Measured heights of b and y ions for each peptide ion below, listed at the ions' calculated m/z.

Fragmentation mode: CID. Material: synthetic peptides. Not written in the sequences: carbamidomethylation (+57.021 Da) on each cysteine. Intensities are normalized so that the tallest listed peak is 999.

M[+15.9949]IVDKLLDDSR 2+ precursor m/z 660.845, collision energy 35
261.127 (106) b2
262.151 (999) y2
302.162 (4) b5^2+
303.148 (7) y5^2+
359.690 (13) y6^2+
360.195 (185) b3
377.178 (446) y3
415.246 (9) b7^2+
423.738 (25) y7^2+
475.222 (182) b4
481.251 (14) y8^2+
492.205 (164) y4
530.785 (126) y9^2+
573.789 (80) b10^2+
587.327 (120) y10^2+
603.317 (63) b5
605.289 (362) y5
716.401 (99) b6
718.373 (316) y6
829.485 (113) b7
846.468 (405) y7
944.512 (392) b8
961.495 (304) y8
1059.539 (814) b9
1060.563 (666) y9
1146.571 (6) b10
1173.647 (102) y10

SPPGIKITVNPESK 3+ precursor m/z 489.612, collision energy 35
147.113 (1) y1
185.092 (38) b2
230.624 (1) y4^2+
234.145 (13) y2
282.145 (5) b3
287.645 (2) y5^2+
290.676 (1) b6^2+
337.179 (1) y6^2+
339.166 (5) b4
347.218 (2) b7^2+
363.187 (1) y3
387.703 (2) y7^2+
397.742 (3) b8^2+
444.245 (5) y8^2+
447.276 (2) b9^2+
452.250 (11) b5
504.298 (2) b10^2+
508.293 (8) y9^2+
564.835 (4) y10^2+
574.283 (17) y5
580.345 (4) b6
593.346 (28) y11^2+
617.346 (13) b12^2+
641.872 (999) y12^2+
660.862 (5) b13^2+
673.352 (8) y6
690.398 (3) y13^2+
693.429 (2) b7
774.399 (6) y7
794.477 (2) b8
887.483 (3) y8
893.545 (2) b9
1007.588 (1) b10
1015.578 (1) y9

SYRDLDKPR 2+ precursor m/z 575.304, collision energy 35
175.119 (39) y1
251.103 (5) b2
258.150 (2) y4^2+
261.619 (2) b4^2+
272.172 (43) y2
314.692 (3) y5^2+
372.206 (1) y6^2+
375.674 (1) b6^2+
400.267 (832) y3
407.204 (26) b3
439.722 (4) b7^2+
450.257 (8) y7^2+
488.248 (2) b8^2+
515.294 (15) y4
522.231 (91) b4
628.378 (79) y5
635.315 (7) b5
743.405 (42) y6
750.342 (999) b6
878.437 (40) b7
975.489 (29) b8

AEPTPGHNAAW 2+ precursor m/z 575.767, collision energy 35
201.087 (22) b2
205.097 (33) y1
276.134 (16) y2
298.140 (3) b3
328.151 (1) y6^2+
345.664 (1) b7^2+
347.171 (3) y3
376.677 (3) y7^2+
399.187 (20) b4
427.201 (1) y8^2+
461.214 (5) y4
473.723 (36) b10^2+
475.728 (999) y9^2+
496.240 (2) b5
540.249 (8) y10^2+
553.262 (6) b6
598.273 (2) y5
655.295 (2) y6
690.321 (6) b7
752.347 (92) y7
804.363 (2) b8
853.395 (5) y8
875.401 (15) b9
946.438 (86) b10
950.448 (76) y9

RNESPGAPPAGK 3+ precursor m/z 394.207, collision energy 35
136.079 (1) b2^2+
138.089 (1) y3^2+
147.113 (2) y1
186.616 (4) y4^2+
200.601 (3) b3^2+
204.134 (3) y2
235.142 (377) y5^2+
244.117 (67) b4^2+
270.661 (57) y6^2+
271.151 (57) b2
275.171 (4) y3
292.643 (42) b5^2+
299.171 (4) y7^2+
321.154 (105) b6^2+
347.698 (983) y8^2+
356.672 (905) b7^2+
372.224 (104) y4
400.194 (62) b3
405.199 (54) b8^2+
453.725 (4) b9^2+
455.735 (3) y10^2+
469.277 (999) y5
487.226 (513) b4
489.244 (25) b10^2+
517.754 (3) b11^2+
540.314 (59) y6
584.279 (1) b5
597.336 (180) y7
641.300 (161) b6
694.388 (104) y8
712.337 (128) b7
809.390 (1) b8
977.480 (1) b10